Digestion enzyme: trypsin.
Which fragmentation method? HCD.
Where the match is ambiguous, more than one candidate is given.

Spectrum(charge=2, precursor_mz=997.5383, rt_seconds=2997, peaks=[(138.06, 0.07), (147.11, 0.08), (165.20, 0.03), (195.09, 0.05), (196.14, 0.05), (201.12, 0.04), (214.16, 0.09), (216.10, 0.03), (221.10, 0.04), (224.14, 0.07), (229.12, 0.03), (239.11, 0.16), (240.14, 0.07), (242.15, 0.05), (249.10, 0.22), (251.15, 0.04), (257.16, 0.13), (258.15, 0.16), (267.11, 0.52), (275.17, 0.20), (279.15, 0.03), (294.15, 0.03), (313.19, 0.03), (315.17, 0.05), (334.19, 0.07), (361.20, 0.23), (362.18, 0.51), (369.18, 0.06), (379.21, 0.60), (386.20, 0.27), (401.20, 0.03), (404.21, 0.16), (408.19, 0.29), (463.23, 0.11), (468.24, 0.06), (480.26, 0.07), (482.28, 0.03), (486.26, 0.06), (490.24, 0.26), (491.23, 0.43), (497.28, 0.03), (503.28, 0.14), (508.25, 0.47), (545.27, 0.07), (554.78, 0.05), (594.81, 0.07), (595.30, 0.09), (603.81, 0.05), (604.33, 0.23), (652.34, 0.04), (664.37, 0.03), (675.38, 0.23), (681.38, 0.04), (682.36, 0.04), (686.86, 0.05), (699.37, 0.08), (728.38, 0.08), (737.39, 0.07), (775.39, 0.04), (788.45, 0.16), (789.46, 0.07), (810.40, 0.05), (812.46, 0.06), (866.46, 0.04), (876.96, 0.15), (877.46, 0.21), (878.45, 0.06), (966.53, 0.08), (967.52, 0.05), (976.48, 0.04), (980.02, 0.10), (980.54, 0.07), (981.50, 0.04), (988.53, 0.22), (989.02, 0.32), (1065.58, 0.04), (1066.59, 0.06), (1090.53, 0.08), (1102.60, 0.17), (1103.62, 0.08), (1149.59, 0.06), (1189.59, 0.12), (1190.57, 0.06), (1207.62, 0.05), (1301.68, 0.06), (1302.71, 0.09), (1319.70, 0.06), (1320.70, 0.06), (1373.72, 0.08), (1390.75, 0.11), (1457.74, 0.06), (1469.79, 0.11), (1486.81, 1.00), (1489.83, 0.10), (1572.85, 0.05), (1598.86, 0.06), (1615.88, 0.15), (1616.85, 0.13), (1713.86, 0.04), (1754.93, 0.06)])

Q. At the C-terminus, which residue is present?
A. K = lysine.

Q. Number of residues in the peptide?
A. 18 amino acid residues.

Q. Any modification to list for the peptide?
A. No, none to report.

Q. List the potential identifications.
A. QLHEPSTVTNVLATVEQK (0.99)

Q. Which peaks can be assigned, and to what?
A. {"y1": 147.11, "y2": 275.17, "y3": 404.21, "y4": 503.28, "y5": 604.33, "y6": 675.38, "y7": 788.45, "y14": 1486.81, "y16^2": 876.96, "b2": 242.15, "b3": 379.21, "b4": 508.25, "b11^2": 603.81, "b12": 1319.70, "b13": 1390.75, "y2-H2O": 257.16, "y2-NH3": 258.15, "y3-H2O": 386.20, "y4-NH3": 486.26, "y14-NH3": 1469.79, "b2-H2O": 224.14, "b3-H2O": 361.20, "b3-NH3": 362.18, "b4-H2O": 490.24, "b4-NH3": 491.23, "b9-NH3": 976.48, "b10-NH3": 1090.53, "b10-H2O^2": 545.27, "b11-NH3": 1189.59, "b11-H2O^2": 594.81, "b11-NH3^2": 595.30, "b12-H2O": 1301.68, "b13-NH3": 1373.72, "b13-H2O^2": 686.86, "b14-H2O^2": 737.39, "b15-H2O": 1572.85, "a2": 214.16, "a4": 480.26, "parent-H2O^2": 988.53, "parent-NH3^2": 989.02, "int. TV": 201.12, "int. TN": 216.10, "int. VE": 229.12, "int. HE-CO": 239.11, "int. HE-H2O": 249.10, "int. LH": 251.15, "int. HE": 267.11, "int. VTN": 315.17, "int. ATVE": 401.20, "y16^2 13C": 877.46, "b12 13C": 1320.70}